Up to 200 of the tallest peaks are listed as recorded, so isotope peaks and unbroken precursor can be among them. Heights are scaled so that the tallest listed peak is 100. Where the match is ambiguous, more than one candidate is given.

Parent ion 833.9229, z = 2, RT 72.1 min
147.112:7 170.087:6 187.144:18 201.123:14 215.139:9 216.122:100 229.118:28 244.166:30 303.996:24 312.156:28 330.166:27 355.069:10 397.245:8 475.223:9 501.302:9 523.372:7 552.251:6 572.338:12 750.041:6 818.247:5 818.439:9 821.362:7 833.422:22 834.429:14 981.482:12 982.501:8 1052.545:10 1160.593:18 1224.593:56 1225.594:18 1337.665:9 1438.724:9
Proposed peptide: VETIGDAYM[Oxidation]VASGLPK
P(correct): 99%
Modifications: oxidation on M9
Formula: C73H119N17O25S
Precursor mass error: +1.7 ppm
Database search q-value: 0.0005
Residues the ladder does not order: V1-E2, G5-D6, A7-Y8, M9-V10, S12-L14
Ion assignments:
y1 147.112
internal TI-CO 187.144
a2 201.123
internal TI 215.139
b2 229.118
y2 244.166
b3-H2O 312.156
b3 330.166
y4-NH3 397.245
y5 501.302
y6 572.338
y8 818.439
y10 1052.545
y12-CH4SO 1160.593
y12 1224.593
y12 M+1 1225.594
y13 1337.665
y14 1438.724

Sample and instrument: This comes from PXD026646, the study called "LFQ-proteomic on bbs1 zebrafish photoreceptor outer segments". Source organism: Danio rerio. Protease: trypsin. Peptides were fragmented with HCD and the spectra were recorded on Q Exactive HF.